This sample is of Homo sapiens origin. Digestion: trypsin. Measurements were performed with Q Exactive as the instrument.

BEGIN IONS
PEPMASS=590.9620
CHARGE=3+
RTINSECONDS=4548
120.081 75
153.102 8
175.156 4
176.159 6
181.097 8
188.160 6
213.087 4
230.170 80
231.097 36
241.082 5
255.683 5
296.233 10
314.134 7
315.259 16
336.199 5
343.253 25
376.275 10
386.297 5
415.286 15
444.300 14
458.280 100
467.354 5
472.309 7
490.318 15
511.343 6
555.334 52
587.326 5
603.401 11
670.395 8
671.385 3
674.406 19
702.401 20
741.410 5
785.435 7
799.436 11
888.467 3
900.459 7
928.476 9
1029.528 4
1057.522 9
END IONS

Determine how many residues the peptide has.
Length: 12 residues.

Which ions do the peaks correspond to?
y2: 231.10
b1: 343.25
b2: 458.28
b3: 555.33
b4: 702.40
b6: 888.47
y2-H2O: 213.09
y3-H3PO4: 314.13
y4-H3PO4: 671.39
y4-H3PO4^2+: 336.20
y6-H3PO4: 785.44
y7-H3PO4: 900.46
a1: 315.26
a4: 674.41
int GK(tmt): 415.29
int GGK(tmt): 472.31
imm(F): 120.08
cleaved tag: 230.17

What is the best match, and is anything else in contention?
(tmt)-LDPFADGGK(tmt)T(ph)PD
Match confidence: secure, 99%

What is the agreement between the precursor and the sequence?
Taking 590.9620 as the calculated m/z, the error equals -0.1 ppm.